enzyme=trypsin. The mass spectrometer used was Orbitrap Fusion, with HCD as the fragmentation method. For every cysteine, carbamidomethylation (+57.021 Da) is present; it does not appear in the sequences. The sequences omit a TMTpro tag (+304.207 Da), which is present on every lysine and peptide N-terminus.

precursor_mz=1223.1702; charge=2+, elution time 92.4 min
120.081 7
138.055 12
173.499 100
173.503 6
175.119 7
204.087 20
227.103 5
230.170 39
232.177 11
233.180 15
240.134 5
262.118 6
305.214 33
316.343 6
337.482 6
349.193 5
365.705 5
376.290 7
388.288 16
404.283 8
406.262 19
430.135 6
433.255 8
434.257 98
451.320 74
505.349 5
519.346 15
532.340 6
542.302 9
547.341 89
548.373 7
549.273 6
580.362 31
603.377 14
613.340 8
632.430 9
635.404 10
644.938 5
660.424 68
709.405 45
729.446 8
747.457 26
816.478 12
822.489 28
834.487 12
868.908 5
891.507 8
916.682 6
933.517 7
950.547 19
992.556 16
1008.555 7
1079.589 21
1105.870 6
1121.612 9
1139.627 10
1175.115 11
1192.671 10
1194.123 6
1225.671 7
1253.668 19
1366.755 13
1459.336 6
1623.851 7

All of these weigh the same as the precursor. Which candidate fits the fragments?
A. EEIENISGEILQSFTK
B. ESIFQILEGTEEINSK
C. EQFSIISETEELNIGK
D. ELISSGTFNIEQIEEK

ELISSGTFNIEQIEEK, labeled D. How many b and y ions match? 2 for A, 2 for B, 2 for C and 18 for D.

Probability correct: 0.99
Interpreted peaks:
y1	451.320
y2	580.362
y3	709.405
y4	822.489
y5	950.547
y6	1079.589
y7	1192.671
b1	434.257
b2	547.341
b3	660.424
b4	747.457
b5	834.487
b6	891.507
b7	992.556
b8	1139.627
b9	1253.668
b10	1366.755
b12	1623.851
y5-17	933.517
b4-18	729.446
b5-18	816.478
b8-18	1121.612
a1	406.262
a2	519.346
a3	632.430
a9	1225.671
internal FN	262.118
imm. F	120.081
whole tag	305.214